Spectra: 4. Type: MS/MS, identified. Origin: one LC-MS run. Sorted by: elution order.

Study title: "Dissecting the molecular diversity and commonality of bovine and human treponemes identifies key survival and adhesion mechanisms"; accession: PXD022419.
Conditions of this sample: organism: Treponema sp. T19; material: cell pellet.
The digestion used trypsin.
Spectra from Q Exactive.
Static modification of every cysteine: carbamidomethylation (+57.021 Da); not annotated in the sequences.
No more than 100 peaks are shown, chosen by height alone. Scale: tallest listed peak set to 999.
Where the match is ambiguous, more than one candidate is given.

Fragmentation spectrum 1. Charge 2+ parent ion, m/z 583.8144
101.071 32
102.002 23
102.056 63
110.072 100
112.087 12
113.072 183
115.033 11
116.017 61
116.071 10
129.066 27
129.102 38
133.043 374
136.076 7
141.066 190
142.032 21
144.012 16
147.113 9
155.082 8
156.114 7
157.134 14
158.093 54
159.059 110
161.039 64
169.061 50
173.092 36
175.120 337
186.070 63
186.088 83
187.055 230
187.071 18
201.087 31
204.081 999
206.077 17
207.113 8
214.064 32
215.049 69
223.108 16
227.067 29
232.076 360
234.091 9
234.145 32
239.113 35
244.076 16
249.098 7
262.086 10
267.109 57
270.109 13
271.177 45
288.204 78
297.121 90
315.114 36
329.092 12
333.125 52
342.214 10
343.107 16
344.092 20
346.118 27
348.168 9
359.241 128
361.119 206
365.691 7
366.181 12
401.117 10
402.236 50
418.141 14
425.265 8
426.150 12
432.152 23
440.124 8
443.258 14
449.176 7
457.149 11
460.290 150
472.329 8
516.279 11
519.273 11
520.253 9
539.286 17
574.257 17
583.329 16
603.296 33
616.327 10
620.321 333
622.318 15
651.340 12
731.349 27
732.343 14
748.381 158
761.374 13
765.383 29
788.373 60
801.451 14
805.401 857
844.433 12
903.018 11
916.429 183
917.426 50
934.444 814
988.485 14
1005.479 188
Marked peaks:
110.072 imm H
102.056 imm E
267.109 b(2)
402.236 y(4)
129.102 y(1)-H2O
239.113 a(2)
234.145 y(2)
765.383 b(7)
801.451 y(8)
366.181 b(3)
651.340 b(6)
844.433 b(8)-H2O
516.279 y(5)
147.113 y(1)
348.168 b(3)-H2O
520.253 b(5)-H2O
249.098 b(2)-H2O
Sequence: HEVTAINPASK, probability 0.90
Modifications: none
Protein match: Rhodanese domain-containing protein (HMPREF9195_01707, A0AA87NT87)
Position in protein: 79-89

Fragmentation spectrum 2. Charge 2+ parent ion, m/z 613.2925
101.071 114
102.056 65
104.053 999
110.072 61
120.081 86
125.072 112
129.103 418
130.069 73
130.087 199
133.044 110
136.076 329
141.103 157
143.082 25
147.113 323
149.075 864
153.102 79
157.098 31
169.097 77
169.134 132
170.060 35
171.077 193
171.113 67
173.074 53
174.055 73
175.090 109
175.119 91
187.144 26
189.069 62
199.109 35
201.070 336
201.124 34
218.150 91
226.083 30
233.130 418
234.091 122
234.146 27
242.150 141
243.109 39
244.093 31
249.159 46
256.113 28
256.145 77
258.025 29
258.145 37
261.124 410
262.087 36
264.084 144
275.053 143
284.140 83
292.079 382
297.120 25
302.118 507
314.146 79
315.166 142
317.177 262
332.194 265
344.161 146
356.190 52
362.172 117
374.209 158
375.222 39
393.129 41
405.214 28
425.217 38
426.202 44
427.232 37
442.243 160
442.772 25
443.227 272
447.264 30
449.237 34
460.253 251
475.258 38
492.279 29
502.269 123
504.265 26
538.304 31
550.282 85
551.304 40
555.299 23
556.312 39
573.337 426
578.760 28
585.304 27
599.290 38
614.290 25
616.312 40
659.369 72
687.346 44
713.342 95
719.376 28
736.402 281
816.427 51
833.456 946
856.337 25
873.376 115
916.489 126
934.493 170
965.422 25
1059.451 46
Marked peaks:
104.053 imm M
833.456 y(7)
573.337 y(5)
129.103 y(1)-H2O
233.130 internal-PY-CO
261.124 internal-PY
292.079 b(2)
136.076 imm Y
147.113 y(1)
736.402 y(6)
443.227 y(4)-NH3
332.194 y(3)
460.253 y(4)
130.087 y(1)-NH3
442.243 y(4)-H2O
374.209 internal-PYL
344.161 internal-TPY-H2O
264.084 a(2)
315.166 y(3)-NH3
242.150 internal-LQ
916.489 y(8)-H2O
502.269 internal-PYLQ
234.091 internal-CT-CO
362.172 internal-TPY
101.071 imm Q
133.044 imm C(cam)
218.150 y(2)
314.146 internal-QNA
171.113 internal-TP-CO
816.427 y(7)-NH3
687.346 internal-PYLQNA
393.129 b(3)
616.312 internal-PYLQN
243.109 internal-QN
556.312 y(5)-NH3
475.258 internal-TPYL
427.232 internal-LQNA
262.087 internal-CT
199.109 internal-TP
201.124 y(2)-NH3
405.214 internal-YLQ
719.376 y(6)-NH3
Sequence: MCTPYLQNAK, probability 0.99
Modifications: only the fixed ones
Protein match: Solute-binding protein family 3/N-terminal domain-containing protein (HMPREF9195_01311, A0AA87TET7)
Position in protein: 130-139

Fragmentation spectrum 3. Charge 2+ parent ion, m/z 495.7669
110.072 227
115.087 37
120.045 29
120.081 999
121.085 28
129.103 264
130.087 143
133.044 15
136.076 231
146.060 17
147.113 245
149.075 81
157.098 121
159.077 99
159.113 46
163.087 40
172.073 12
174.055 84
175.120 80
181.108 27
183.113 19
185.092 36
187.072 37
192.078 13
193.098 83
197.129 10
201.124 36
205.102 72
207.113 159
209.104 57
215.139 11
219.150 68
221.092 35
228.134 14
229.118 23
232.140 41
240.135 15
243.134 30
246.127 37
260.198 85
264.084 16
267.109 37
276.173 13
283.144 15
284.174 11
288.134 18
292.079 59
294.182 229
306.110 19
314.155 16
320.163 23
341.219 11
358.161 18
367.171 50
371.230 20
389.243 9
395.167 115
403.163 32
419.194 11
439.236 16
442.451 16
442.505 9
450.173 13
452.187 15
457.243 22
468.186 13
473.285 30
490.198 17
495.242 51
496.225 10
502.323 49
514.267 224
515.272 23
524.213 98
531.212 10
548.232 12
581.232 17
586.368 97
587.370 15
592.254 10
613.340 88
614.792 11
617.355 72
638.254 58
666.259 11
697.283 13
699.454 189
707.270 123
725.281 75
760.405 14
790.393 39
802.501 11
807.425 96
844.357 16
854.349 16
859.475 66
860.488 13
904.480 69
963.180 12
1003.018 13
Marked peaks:
699.454 y(6)
586.368 y(5)
175.120 y(1)
292.079 b(2)
473.285 y(4)
264.084 a(2)
133.044 imm C(cam)
587.370 y(5) iso1
Sequence: MCLLNIAR, probability 0.90
Modifications: only the fixed ones
Protein match: Alpha-1,4 glucan phosphorylase (HMPREF9195_00355, A0AA87NN68)
Position in protein: 783-790

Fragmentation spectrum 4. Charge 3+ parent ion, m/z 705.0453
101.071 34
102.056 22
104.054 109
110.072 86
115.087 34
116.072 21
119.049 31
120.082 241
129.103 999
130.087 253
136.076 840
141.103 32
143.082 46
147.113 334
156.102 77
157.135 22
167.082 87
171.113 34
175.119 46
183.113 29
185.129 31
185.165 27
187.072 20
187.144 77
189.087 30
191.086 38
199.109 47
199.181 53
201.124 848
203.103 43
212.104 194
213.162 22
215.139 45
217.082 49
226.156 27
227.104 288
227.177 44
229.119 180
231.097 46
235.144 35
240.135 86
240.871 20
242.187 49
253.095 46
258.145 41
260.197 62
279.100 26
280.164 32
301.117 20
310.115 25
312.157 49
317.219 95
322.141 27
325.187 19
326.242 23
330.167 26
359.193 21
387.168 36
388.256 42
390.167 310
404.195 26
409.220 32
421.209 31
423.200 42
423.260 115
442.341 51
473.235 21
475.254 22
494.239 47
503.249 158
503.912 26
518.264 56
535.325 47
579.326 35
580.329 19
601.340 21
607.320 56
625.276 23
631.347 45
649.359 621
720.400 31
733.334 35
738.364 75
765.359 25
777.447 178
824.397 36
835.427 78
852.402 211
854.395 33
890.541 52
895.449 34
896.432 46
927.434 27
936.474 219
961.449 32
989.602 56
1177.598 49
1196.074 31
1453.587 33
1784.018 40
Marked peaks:
129.103 y(1)-H2O
201.124 a(2)
136.076 imm Y
649.359 y(5)
147.113 y(1)
390.167 internal-PEY
130.087 y(1)-NH3
229.119 b(2)
777.447 y(6)
503.249 internal-PEYL
423.260 y(3)
260.197 y(2)
518.264 internal-KPEY
989.602 y(8)
890.541 y(7)
242.187 y(2)-H2O
312.157 b(3)-H2O
631.347 y(5)-H2O
961.449 b(9)
421.209 internal-TGYV
322.141 internal-TGY
330.167 b(3)
102.056 imm E
359.193 internal-TEK
325.187 y(5)(2+)
Sequence: DITEKTDTGYVIKPEYLK, probability 0.99
Modifications: none
Protein match: Uncharacterized protein (HMPREF9195_00473, A0AA87TFP1)
Position in protein: 162-179
Further peaks fit a co-eluting peptide: AIDHGIMNPNITDGQFAGLK/3 at m/z 704.69, with b(2) 185.129, y(3) 317.219, y(4) 388.256, b(5) 494.239, y(5) 535.325, b(6) 607.320, b(7) 738.364, b(8) 852.402